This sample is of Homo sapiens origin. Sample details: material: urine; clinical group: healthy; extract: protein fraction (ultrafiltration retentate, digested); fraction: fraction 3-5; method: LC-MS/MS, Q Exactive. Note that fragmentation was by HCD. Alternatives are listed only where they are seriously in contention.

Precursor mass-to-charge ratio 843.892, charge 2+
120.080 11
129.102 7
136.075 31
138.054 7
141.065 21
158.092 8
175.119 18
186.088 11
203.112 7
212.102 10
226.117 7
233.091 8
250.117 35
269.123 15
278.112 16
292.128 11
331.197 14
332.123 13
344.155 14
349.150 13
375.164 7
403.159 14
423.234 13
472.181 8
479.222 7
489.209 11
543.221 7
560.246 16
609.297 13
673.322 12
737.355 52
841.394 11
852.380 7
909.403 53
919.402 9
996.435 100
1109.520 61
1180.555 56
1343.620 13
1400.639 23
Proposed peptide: GTQGYALSGDGAGETFR
Match confidence: secure, 99%
Next best: none
Mods: none; Elemental formula: C71H107N21O27; Monoisotopic mass: 1685.7645 Da; Explained intensity: 76%; Species: Homo sapiens; Precursor neutral mass: 1685.769 Da; Stretches of unproven order: G1-Q3, G11-A12, G13-E14, T15-F16
Annotated peaks: imm(F) = 120.08, imm(Y) = 136.08, b2-H2O = 141.07, y1-NH3 = 158.09, y1 = 175.12, int. QG = 186.09, b3-H2O = 269.12, int. GYA = 292.13, b4 = 344.16, int. QGY = 349.15, y3 = 423.23, b5-H2O = 489.21, b6-H2O = 560.25, y5 = 609.30, b7-H2O = 673.32, y7 = 737.36, y8 = 852.38, y9 = 909.40, y10 = 996.44, y11 = 1109.52, y12 = 1180.56, y13 = 1343.62, y14 = 1400.64